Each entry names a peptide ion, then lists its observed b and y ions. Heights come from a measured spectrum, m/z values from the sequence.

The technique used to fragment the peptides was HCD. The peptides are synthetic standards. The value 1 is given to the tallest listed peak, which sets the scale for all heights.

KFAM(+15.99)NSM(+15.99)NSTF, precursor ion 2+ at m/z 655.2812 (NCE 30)
[166.086,0.81] = y1
[267.134,1.00] = y2
[276.171,0.17] = b2
[347.208,0.17] = b3
[348.163,0.17] = b6++
[421.680,0.10] = b7++
[478.702,0.22] = b8++
[494.243,0.21] = b4
[522.218,0.33] = b9++
[608.286,0.20] = b5
[695.318,0.19] = b6
[842.354,0.48] = b7
[956.396,0.71] = b8
[1043.428,0.37] = b9
[1144.476,0.12] = b10

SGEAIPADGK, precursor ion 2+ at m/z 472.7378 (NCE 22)
[145.061,0.11] = b2
[147.113,0.11] = y1
[244.129,0.08] = y5++
[274.103,0.23] = b3
[345.140,0.32] = b4
[458.225,0.34] = b5
[487.251,1.00] = y5
[600.335,0.24] = y6
[671.372,0.37] = y7
[798.363,0.21] = b9

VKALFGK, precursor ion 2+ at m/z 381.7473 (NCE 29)
[147.113,0.27] = y1
[204.134,0.18] = y2
[228.171,0.10] = b2
[268.166,0.06] = y5++
[332.213,0.32] = y6++
[351.203,0.22] = y3
[464.287,0.13] = y4
[535.324,1.00] = y5
[663.419,0.33] = y6

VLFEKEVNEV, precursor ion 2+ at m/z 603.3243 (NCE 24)
[118.086,0.08] = y1
[213.160,0.65] = b2
[247.129,0.06] = y2
[360.228,0.07] = b3
[361.172,0.08] = y3
[460.240,0.01] = y4
[480.263,0.04] = b8++
[489.271,0.04] = b4
[497.248,0.18] = y8++
[544.785,0.25] = b9++
[553.790,0.05] = y9++
[589.283,0.02] = y5
[617.366,0.02] = b5
[717.378,0.10] = y6
[746.408,0.05] = b6
[845.477,0.16] = b7
[846.420,0.18] = y7
[959.520,0.16] = b8
[993.489,1.00] = y8
[1088.562,0.12] = b9
[1106.573,0.08] = y9

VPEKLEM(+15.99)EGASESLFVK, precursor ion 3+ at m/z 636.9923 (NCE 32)
[147.113,0.86] = y1
[197.128,0.25] = b2
[246.181,0.43] = y2
[393.250,0.30] = y3
[593.366,0.31] = y5
[722.408,0.37] = y6
[792.403,0.25] = y14++
[809.440,0.83] = y7
[843.428,0.09] = b7
[856.924,0.40] = y15++
[880.477,0.30] = y8
[905.451,1.00] = y16++
[937.499,0.54] = y9
[1066.542,0.30] = y10
[1342.620,0.11] = y12

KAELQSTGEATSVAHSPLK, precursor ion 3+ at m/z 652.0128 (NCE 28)
[147.113,0.39] = y1
[200.139,0.15] = b2
[260.197,0.07] = y2
[285.666,0.03] = b5++
[291.174,0.08] = y5++
[326.692,0.15] = y6++
[329.182,0.17] = b3
[357.250,0.39] = y3
[376.227,0.13] = y7++
[419.743,0.35] = y8++
[442.266,0.22] = b4
[444.282,0.51] = y4
[470.267,0.46] = y9++
[472.738,0.19] = b9++
[505.785,0.32] = y10++
[508.256,0.21] = b10++
[558.780,0.22] = b11++
[570.325,0.26] = b5
[581.341,0.46] = y5
[598.817,0.14] = y12++
[649.341,0.14] = y13++
[657.357,0.12] = b6
[687.349,0.06] = b14++
[692.857,0.27] = y14++
[751.446,0.52] = y7
[755.878,0.20] = b15++
[756.886,0.22] = y15++
[758.404,0.19] = b7
[799.394,0.27] = b16++
[813.428,0.24] = y16++
[815.426,0.24] = b8
[838.478,1.00] = y8
[847.921,0.08] = b17++
[877.950,0.26] = y17++
[904.463,0.57] = b18++
[913.468,0.45] = y18++
[939.526,0.59] = y9
[944.468,0.63] = b9
[1010.563,0.28] = y10
[1015.505,0.48] = b10
[1116.553,0.14] = b11
[1139.605,0.05] = y11
[1196.627,0.13] = y12
[1203.585,0.13] = b12
[1297.675,0.06] = y13
[1302.654,0.04] = b13
[1373.691,0.09] = b14
[1384.707,0.09] = y14

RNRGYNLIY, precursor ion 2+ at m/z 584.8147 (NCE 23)
[182.081,0.29] = y1
[295.165,0.07] = y2
[381.194,0.08] = b6++
[427.252,0.08] = b3
[437.736,0.21] = b7++
[494.278,1.00] = b8++

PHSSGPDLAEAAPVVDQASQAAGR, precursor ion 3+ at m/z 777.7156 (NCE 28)
[175.119,0.08] = y1
[232.140,0.13] = y2
[235.119,0.06] = b2
[303.178,0.11] = y3
[374.215,0.15] = y4
[396.188,0.16] = b8++
[431.706,0.26] = b9++
[466.204,0.02] = b5
[496.228,0.72] = b10++
[501.752,0.02] = y10++
[502.273,0.09] = y5
[531.746,0.80] = b11++
[567.265,0.27] = b12++
[589.305,0.36] = y6
[599.812,0.97] = y12++
[615.791,0.13] = b13++
[635.331,0.10] = y13++
[660.342,0.27] = y7
[665.325,0.09] = b14++
[678.284,0.10] = b7
[714.859,0.02] = b15++
[735.371,0.03] = y15++
[772.373,0.14] = b16++
[788.401,0.22] = y8
[791.368,0.19] = b8
[836.402,0.05] = b17++
[862.405,0.18] = b9
[903.428,0.49] = y9
[915.437,0.03] = b19++
[991.448,0.15] = b10
[1002.496,0.37] = y10
[1014.985,0.04] = b21++
[1062.485,0.18] = b11
[1101.565,0.07] = y11
[1133.522,0.71] = b12
[1198.617,1.00] = y12
[1269.655,0.05] = y13
[1329.643,0.05] = b14

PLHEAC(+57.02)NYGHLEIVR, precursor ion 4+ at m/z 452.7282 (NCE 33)
[175.119,1.00] = y1
[211.144,0.44] = b2
[239.126,0.59] = b4++
[274.187,0.29] = y2
[274.645,0.40] = b5++
[348.203,0.68] = b3
[383.732,0.92] = y6++
[387.271,0.52] = y3
[412.243,0.79] = y7++
[477.246,0.60] = b4
[493.775,0.70] = y8++
[516.314,0.98] = y4
[548.283,0.45] = b5
[550.796,0.48] = y9++
[629.398,1.00] = y5
[630.811,0.44] = y10++
[766.457,0.31] = y6
[823.478,0.51] = y7

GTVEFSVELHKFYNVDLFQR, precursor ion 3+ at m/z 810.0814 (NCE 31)
[159.076,0.20] = b2
[175.119,0.16] = y1
[258.145,0.17] = b3
[387.187,0.22] = b4
[450.246,0.13] = y3
[534.256,0.04] = b5
[563.330,0.37] = y4
[665.351,0.10] = y10++
[678.357,0.26] = y5
[733.881,0.32] = y11++
[777.425,0.13] = y6
[790.423,0.22] = y12++
[854.944,0.24] = y13++
[891.468,0.28] = y7
[904.478,0.27] = y14++
[947.994,0.75] = y15++
[1021.528,1.00] = y16++
[1054.532,0.25] = y8
[1086.050,0.58] = y17++
[1135.584,0.22] = y18++
[1201.600,0.50] = y9
[1329.695,0.26] = y10
[1466.754,0.11] = y11

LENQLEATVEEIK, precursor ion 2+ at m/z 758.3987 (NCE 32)
[147.113,0.16] = y1
[243.134,0.66] = b2
[260.197,0.21] = y2
[357.177,0.14] = b3
[389.239,0.14] = y3
[485.235,0.06] = b4
[518.282,0.30] = y4
[580.314,0.02] = y10++
[598.320,0.03] = b5
[617.350,0.19] = y5
[718.398,0.34] = y6
[727.362,0.02] = b6
[789.435,0.63] = y7
[918.478,1.00] = y8
[1031.562,0.59] = y9
[1159.620,0.11] = y10
[1273.663,0.02] = y11

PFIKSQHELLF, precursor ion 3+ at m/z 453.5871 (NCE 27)
[166.086,0.84] = y1
[245.128,0.26] = b2
[279.170,0.08] = y2
[358.213,0.06] = b3
[419.732,0.08] = b7++
[484.253,0.74] = b8++
[540.795,1.00] = b9++
[597.338,0.19] = b10++
[631.351,0.01] = y10++
[838.457,0.03] = b7
[967.500,0.02] = b8
[1080.584,0.02] = b9